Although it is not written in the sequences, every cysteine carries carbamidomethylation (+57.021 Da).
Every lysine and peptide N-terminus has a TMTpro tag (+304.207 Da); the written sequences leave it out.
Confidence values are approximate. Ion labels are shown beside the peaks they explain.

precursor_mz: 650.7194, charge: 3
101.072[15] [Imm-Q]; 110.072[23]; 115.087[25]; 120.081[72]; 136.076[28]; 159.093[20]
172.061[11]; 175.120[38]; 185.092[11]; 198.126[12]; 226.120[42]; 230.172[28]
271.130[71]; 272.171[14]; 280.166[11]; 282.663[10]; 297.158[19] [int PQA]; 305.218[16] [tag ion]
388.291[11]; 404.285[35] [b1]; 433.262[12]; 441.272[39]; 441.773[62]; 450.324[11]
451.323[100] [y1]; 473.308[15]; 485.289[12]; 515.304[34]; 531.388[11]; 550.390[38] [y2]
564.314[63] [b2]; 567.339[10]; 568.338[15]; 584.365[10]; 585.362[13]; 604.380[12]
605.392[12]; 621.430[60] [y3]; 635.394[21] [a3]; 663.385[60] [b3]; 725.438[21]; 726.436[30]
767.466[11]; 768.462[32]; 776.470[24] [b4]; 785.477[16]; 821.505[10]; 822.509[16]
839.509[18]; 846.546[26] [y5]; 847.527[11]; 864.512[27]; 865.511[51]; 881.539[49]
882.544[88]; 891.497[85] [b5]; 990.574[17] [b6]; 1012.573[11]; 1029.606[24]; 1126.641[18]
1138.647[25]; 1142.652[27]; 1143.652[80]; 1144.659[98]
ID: VCVLDVNPQAVK 99%
Elemental formula: C74[13C]14H150N18[15N]4O24S
Monoisotopic mass: 1949.1265 Da
Precursor error: +5.0 ppm
Intensity explained: 30%
Bonds covered: 10 of 11
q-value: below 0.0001
Species: Mus musculus
Neutral mass: 1949.136 Da
Residues the ladder does not order: P8-Q9

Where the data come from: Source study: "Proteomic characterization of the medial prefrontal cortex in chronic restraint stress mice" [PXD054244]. organism=Mus musculus. Experimental condition: material: medial prefrontal cortex. enzyme=trypsin. Acquired on Orbitrap Fusion Lumos.